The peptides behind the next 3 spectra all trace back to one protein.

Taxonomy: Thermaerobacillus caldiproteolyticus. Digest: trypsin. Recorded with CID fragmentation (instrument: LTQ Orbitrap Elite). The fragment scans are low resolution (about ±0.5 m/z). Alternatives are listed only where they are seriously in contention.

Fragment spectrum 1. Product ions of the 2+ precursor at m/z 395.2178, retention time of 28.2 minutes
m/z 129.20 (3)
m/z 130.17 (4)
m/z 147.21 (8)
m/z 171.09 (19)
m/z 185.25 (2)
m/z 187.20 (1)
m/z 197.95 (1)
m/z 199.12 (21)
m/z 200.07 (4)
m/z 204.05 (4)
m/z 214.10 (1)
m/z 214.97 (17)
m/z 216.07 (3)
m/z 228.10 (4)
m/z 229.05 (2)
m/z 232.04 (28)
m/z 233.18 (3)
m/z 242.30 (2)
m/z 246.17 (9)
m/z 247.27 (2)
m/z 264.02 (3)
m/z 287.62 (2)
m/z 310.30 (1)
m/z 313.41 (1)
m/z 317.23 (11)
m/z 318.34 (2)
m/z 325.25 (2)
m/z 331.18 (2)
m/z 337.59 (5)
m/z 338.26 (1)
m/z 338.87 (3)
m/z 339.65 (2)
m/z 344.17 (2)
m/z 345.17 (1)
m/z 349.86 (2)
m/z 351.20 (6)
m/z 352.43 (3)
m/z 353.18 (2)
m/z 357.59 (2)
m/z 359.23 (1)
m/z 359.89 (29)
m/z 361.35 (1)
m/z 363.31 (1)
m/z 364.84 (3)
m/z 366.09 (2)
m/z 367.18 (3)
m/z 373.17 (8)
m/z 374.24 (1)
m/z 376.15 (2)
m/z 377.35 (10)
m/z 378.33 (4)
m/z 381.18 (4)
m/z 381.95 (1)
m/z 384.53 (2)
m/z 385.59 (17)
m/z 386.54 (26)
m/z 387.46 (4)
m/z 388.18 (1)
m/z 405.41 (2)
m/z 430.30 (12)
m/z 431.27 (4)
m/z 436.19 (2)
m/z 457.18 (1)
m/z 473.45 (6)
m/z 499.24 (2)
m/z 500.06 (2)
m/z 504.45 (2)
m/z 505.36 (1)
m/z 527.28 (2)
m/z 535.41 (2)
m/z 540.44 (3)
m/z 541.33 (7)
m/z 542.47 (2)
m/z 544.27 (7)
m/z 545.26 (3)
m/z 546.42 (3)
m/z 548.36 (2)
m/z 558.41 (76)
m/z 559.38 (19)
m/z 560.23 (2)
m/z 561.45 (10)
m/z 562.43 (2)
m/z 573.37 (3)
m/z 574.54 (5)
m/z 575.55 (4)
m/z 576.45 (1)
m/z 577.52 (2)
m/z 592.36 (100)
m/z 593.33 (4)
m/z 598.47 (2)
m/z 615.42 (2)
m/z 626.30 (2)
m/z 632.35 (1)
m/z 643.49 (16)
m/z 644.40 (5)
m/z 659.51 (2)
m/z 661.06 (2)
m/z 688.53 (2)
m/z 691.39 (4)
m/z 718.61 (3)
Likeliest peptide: AC(+57.02)QLAVK (confidence 0.99)
Annotation: y1 147.21, a2 204.05, b2 232.04, y2 246.17, y3 317.23, y6^2 359.89, precursor-18^2 386.54, y4 430.30, y4 iso1 431.27, y5-17 541.33, y5-17 iso1 542.47, b5 544.27, b5 iso1 545.26, y5 558.41, y5 iso1 559.38

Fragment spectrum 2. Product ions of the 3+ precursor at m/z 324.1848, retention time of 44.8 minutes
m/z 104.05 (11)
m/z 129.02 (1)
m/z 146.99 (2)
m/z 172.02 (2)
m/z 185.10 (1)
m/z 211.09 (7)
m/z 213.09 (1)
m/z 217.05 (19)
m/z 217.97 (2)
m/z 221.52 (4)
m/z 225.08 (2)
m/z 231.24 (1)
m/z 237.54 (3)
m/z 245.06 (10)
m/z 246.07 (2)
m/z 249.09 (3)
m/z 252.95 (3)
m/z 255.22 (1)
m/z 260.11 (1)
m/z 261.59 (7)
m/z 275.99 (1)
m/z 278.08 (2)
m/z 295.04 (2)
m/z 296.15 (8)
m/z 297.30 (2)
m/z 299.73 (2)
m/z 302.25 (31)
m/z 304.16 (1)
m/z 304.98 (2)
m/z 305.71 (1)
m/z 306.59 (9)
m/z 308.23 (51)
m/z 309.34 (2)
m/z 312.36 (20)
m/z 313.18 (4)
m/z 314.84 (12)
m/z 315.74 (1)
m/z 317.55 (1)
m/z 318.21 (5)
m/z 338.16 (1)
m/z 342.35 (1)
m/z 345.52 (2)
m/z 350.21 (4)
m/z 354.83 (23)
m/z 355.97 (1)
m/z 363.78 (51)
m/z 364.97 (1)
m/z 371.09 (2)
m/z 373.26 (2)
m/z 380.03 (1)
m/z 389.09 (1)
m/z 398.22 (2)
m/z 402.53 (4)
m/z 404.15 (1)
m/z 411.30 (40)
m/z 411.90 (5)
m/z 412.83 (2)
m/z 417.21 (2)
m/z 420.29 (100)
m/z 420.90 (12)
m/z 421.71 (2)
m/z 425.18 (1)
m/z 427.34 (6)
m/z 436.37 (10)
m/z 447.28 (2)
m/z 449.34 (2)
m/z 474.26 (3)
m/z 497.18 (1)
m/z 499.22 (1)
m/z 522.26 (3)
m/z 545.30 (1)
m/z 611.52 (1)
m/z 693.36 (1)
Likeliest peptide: MIDHTLLK (confidence 0.99)
Annotation: imm M 104.05, a2 217.05, b2 245.06, b4^2 249.09, y5^2 306.59, y6-18^2 354.83, y6^2 363.78, y3 373.26, y7-18^2 411.30, y7^2 420.29, y4 474.26

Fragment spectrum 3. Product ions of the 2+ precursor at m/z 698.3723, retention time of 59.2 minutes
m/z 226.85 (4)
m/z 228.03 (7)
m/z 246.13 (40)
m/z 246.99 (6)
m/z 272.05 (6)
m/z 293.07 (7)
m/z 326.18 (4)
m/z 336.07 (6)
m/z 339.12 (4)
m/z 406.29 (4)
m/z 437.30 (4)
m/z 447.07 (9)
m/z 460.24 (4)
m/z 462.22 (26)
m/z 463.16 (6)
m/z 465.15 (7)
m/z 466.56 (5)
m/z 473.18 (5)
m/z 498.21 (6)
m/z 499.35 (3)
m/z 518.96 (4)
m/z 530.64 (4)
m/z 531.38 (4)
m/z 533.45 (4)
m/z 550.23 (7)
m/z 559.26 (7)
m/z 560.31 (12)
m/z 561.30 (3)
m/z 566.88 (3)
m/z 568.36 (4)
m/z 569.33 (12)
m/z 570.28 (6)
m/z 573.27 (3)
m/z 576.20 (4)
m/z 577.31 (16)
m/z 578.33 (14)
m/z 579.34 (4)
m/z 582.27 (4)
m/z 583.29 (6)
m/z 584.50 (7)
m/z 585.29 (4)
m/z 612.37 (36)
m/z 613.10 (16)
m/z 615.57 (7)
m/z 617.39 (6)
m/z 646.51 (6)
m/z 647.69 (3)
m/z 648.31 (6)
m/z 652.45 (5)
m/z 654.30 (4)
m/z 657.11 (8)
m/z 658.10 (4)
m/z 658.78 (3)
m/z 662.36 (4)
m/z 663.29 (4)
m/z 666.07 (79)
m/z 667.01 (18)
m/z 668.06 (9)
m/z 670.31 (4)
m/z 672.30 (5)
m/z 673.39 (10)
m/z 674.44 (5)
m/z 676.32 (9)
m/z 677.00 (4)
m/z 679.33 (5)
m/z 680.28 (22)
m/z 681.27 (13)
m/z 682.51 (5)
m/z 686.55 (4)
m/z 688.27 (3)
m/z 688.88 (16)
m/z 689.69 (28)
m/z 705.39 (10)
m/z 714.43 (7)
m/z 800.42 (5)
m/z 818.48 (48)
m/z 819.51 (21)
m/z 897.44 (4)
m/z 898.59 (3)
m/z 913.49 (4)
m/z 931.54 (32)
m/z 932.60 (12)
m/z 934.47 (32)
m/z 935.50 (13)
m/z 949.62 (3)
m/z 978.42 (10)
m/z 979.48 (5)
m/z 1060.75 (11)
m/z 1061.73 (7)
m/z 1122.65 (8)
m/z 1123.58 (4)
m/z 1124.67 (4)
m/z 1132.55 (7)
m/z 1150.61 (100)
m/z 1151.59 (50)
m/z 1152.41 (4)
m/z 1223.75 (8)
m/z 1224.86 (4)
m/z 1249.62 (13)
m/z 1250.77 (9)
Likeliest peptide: TAYEILKDTDVK (confidence 0.99)
Annotation: y2 246.13, a4 437.30, b4-18 447.07, y4 462.22, y4 iso1 463.16, b4 465.15, a5 550.23, y5-18 559.26, b5-18 or y5-17 560.31, y5 577.31, b5 578.33, b5 iso1 579.34, y10^2 612.37, b6-18 673.39, b6-18 iso1 674.44, precursor-18^2 689.69, y6 705.39, y7-18 800.42, y7 818.48, b7 819.51, y8-18 913.49, y8 931.54, y8 iso1 932.60, b8 934.47, b8 iso1 935.50, y9 1060.75, y9 iso1 1061.73, b10-18 1132.55, b10 1150.61, b10 iso1 1151.59, y10 1223.75, y10 iso1 1224.86, b11 1249.62, b11 iso1 1250.77

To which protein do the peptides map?
Deoxyribose-phosphate aldolase (deoC, A0A7W0BWV9).

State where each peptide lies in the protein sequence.
MIDHTLLK (8-15), TAYEILKDTDVK (47-58), ACQLAVK (141-147).

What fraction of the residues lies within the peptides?
Of the 223 residues in the protein, the peptides cover 27, or 12%.